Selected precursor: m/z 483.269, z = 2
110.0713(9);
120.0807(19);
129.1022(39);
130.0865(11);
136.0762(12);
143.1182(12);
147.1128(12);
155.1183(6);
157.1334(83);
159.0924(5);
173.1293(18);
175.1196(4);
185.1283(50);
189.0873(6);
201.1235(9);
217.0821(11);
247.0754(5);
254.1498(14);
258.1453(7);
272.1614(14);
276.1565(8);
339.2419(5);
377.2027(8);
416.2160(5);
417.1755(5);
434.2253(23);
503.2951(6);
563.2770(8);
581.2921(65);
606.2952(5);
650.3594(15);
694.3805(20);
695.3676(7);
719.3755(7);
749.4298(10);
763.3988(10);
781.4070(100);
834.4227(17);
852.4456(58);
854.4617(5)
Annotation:
147.1128  y1
276.1565  y2
377.2027  y3
434.2253  y4
581.2921  y5
694.3805  y6
781.4070  y7
852.4456  y8
185.1283  b2
272.1614  b3
129.1022  y1-H2O
130.0865  y1-NH3
258.1453  y2-H2O
416.2160  y4-H2O
563.2770  y5-H2O
763.3988  y7-H2O
254.1498  b3-H2O
157.1334  a2
173.1293  internal-SI-CO
201.1235  internal-SI
120.0807  F immonium
Proposed sequence: LASIFGTEK (almost certain)
Elemental formula: C44H72N10O14; Calculated mass: 964.5229 Da; Matched intensity: 79%; Cleavages seen: 8 of 8

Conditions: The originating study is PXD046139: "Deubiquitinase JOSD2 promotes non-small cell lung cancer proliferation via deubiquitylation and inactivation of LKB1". Derived from Homo sapiens. The study asks how the deubiquitinase JOSD2 promotes non-small cell lung cancer growth, and it identifies LKB1 as a substrate whose kinase activity JOSD2 suppresses. The digestion used trypsin. Which instrument and fragmentation? Q Exactive Plus and HCD.